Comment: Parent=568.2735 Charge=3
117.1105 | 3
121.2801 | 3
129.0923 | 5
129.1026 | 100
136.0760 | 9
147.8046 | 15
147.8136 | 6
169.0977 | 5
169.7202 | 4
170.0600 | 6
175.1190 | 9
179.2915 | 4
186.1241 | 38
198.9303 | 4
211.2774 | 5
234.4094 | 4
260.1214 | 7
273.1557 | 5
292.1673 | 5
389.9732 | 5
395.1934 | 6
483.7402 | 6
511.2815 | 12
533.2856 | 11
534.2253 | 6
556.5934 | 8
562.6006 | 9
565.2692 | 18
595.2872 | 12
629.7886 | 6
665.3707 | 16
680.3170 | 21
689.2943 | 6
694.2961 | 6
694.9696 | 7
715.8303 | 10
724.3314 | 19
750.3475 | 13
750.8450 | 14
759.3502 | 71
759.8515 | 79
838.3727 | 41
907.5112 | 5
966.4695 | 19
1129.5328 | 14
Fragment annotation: imm(Y) at 136.0760, b2-NH3 at 169.0977, y1 at 175.1190, b2 at 186.1241, b3 at 273.1557, internal-YK at 292.1673, y7²⁺ at 483.7402, parent-NH3³⁺ at 562.6006, y8²⁺ at 565.2692, y4 at 595.2872, y9²⁺ at 629.7886, y10²⁺ at 680.3170, y11²⁺ at 715.8303, y5 at 724.3314, y12-H2O²⁺ at 750.3475, y12-NH3²⁺ at 750.8450, y12²⁺ at 759.3502, y12²⁺+i at 759.8515, y6 at 838.3727, y7 at 966.4695, y8 at 1129.5328
Best hit: GKSATEYKNEEYQR [0.99]
Monoisotopic mass: 1701.7958 Da
Precursor error: +1.7 ppm
Explained intensity: 62%
Cleavages seen: 10 of 13
Source protein: YTH domain-containing protein 1 (YTHDC1, Q96MU7)
Precursor neutral mass: 1701.799 Da

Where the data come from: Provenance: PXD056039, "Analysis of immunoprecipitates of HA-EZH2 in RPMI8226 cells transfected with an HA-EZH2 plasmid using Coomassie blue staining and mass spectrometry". Source organism: Homo sapiens. Sample conditions: strain: RPMI8226; material: myeloma cell line immunoprecipitate; genotype: transfected with HA-EZH2 plasmid; treatment: anti-HA immunoprecipitation (bait HA-EZH2); extract: anti-HA immunoprecipitate, SDS-PAGE gel band, trypsin digest. The digestion used trypsin. Tandem mass spectra were obtained on LTQ Orbitrap by means of HCD fragmentation.